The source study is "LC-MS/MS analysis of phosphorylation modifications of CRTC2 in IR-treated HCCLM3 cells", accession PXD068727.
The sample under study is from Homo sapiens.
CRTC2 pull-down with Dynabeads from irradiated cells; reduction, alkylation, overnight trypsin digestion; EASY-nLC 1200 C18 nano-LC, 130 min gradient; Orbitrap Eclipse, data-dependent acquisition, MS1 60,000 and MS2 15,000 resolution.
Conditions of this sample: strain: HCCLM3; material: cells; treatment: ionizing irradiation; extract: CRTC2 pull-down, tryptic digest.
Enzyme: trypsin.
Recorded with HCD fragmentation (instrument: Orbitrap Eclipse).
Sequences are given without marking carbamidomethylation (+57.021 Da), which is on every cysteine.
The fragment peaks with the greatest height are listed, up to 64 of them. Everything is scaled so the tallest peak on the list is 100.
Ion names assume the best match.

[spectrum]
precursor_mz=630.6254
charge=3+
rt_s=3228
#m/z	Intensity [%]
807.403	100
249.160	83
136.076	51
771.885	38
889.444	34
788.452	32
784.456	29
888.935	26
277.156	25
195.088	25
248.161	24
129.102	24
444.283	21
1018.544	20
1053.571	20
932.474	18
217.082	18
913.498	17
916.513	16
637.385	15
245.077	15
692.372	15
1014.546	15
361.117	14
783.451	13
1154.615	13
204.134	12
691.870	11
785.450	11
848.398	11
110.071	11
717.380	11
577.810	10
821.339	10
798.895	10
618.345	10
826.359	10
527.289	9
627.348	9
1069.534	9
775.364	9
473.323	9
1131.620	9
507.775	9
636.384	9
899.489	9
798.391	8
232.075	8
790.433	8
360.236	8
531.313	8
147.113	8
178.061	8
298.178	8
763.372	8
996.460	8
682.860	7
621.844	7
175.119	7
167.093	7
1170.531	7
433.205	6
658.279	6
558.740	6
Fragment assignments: 147.113 y1+ +K, 204.134 y2+ +G, 433.205 y4+ +ND, 932.474 y9+, 1069.534 y10+ +H, 848.398 y15++, 195.088 b2+ +GH, 658.279 b6+, 821.339 b7+ +Y, 558.740 b10++ +HGT, 129.102 y1-H2O+, 167.093 a2+, 110.071 immonium H, 136.076 immonium Y
Top hit: GHFGCVYHGTLLDNDGK
Est. probability: 99%
Alternatives: n/a
Precursor mass error: +0.9 ppm | Matched intensity: 20% | Cleavages seen: 8 of 16 | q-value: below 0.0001 | From protein: Hepatocyte growth factor receptor (MET, P08581) | Position in protein: 1087-1103 | Species: Homo sapiens | Order not shown by the fragments: G1-H2, F3-V6, G9-T10, L11-D13, N14-D15